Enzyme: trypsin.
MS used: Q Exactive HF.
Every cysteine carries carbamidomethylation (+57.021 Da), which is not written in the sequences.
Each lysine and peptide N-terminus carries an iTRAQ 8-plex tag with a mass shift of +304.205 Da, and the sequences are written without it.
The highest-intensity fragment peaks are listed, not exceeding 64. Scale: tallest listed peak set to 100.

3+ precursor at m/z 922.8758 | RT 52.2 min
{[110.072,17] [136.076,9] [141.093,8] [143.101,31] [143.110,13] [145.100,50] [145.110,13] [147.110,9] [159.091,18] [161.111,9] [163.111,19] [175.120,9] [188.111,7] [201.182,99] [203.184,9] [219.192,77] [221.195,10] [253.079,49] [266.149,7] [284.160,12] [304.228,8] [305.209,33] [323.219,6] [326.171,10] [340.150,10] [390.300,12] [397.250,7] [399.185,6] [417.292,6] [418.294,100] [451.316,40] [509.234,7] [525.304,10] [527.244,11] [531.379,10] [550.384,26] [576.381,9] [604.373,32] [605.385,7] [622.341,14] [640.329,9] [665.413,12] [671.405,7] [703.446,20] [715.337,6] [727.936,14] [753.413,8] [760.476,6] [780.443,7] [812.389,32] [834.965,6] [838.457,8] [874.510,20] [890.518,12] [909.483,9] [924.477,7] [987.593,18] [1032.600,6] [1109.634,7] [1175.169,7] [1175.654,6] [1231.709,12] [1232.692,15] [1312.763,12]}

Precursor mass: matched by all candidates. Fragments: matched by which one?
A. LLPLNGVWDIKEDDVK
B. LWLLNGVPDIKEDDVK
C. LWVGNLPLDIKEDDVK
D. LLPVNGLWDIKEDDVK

Option C, LWVGNLPLDIKEDDVK. The b and y ions that match come to 11 for A, 11 for B, 17 for C and 11 for D.

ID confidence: 99%
Assignments:
418.294  b(1)
451.316  y(1)
604.373  b(2)
550.384  y(2)
703.446  b(3)
874.510  b(5)
987.593  b(6)
159.091  immonium W
727.936  y(7)^2
890.518  y(10)^2
665.413  y(3)
390.300  a(1)
1312.763  b(9)
326.171  PLD internal
576.381  a(2)
909.483  y(5)
780.443  y(4)
671.405  y(6)^2
1175.169  y(15)^2
1032.600  y(13)^2
760.476  b(4)